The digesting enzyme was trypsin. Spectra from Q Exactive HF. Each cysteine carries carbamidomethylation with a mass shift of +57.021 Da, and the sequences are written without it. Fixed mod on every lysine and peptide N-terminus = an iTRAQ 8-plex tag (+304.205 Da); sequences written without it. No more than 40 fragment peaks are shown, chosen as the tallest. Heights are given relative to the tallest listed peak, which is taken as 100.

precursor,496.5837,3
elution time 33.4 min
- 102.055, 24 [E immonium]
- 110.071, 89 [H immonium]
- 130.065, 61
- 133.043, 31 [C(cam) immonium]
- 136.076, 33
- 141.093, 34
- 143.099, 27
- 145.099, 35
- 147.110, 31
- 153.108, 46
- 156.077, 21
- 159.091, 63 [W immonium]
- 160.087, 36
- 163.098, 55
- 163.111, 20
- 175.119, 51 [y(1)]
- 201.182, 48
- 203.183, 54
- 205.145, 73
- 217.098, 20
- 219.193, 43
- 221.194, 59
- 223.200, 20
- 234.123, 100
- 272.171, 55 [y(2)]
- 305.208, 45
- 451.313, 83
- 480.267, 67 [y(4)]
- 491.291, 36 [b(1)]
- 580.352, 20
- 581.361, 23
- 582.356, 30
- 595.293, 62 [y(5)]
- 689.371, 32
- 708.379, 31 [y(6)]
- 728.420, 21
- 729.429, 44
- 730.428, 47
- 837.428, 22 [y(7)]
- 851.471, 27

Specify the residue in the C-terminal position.
R, that is, arginine.

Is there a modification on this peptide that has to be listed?
No.

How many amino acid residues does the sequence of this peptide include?
It has 9 residues.

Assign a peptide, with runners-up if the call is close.
WCELDAHPR
Reliability: firm

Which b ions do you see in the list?
b1.